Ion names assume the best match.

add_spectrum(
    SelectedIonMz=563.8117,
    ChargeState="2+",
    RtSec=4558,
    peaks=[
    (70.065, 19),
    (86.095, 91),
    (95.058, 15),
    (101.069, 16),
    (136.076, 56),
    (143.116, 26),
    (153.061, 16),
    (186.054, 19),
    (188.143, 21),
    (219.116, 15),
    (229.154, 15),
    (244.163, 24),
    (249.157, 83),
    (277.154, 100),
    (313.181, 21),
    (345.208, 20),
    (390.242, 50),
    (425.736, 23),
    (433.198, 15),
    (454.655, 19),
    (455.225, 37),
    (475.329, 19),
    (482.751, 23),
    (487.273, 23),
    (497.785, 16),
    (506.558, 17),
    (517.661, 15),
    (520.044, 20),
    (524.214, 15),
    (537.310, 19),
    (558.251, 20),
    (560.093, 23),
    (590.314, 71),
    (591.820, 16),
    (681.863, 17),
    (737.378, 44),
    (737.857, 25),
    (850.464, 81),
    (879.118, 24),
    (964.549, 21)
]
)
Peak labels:
y6 590.314
y7 +F 737.378
y8 +L 850.464
y8++ 425.736
b2 +YL 277.154
b3 +L 390.242
b4 +F 537.310
a2 249.157
immonium L/I 86.095
immonium Y 136.076
Putative peptide: YLLFGDISAK, very likely, 90%
Modifications: none | Molecular formula: C54H83N11O15 | Monoisotopic mass: 1125.6070 Da | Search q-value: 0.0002 | Protein: Delta-1-pyrroline-5-carboxylate dehydrogenase 12A1 (L484_007630, W9QIA3) | Protein positions: 159-168 | Neutral mass: 1125.609 Da | Order taken from the database: Y1-L2, G5-K10

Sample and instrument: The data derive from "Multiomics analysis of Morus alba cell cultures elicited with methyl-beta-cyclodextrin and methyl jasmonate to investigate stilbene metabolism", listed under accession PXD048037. Taxonomy: Morus alba. Sample details: material: suspension culture cells; extract: total protein, phenol extraction, tryptic digest. Protease used: trypsin. Fragment spectra were generated by CID and measured on 6550 iFunnel Q-TOF LC/MS.